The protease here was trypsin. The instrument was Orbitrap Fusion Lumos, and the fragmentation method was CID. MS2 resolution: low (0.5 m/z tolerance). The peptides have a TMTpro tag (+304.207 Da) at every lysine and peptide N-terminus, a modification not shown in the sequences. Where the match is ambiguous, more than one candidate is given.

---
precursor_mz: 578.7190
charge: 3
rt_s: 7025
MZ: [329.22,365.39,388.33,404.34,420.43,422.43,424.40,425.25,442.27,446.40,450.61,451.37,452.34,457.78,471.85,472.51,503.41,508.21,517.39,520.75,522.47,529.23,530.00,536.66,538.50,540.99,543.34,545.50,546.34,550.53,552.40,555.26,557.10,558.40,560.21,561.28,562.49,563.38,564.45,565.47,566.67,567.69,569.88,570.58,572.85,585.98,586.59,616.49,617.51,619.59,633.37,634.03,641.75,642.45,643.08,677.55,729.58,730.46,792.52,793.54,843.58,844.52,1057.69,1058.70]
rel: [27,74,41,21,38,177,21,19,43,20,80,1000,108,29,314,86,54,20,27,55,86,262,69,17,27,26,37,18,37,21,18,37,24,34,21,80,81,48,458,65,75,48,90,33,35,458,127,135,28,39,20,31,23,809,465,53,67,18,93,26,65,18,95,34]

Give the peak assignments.
- 451.37: y_1
- 564.45: y_2
- 677.55: y_3
- 792.52: y_4
- 446.40: y_5(2+)
- 404.34: b_1
- 616.49: b_3
- 729.58: b_4
- 843.58: b_5
- 422.43: b_5(2+)
- 471.85: b_6(2+)
- 1057.69: b_7
- 529.23: b_7(2+)
- 585.98: b_8(2+)
- 642.45: b_9(2+)
- 452.34: y_1+i
- 565.47: y_2+i
- 617.51: b_3+i
- 730.46: b_4+i
- 793.54: y_4+i
- 844.52: b_5+i
- 1058.70: b_7+i

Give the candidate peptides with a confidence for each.
VVILNVDLLK
Confidence: 0.99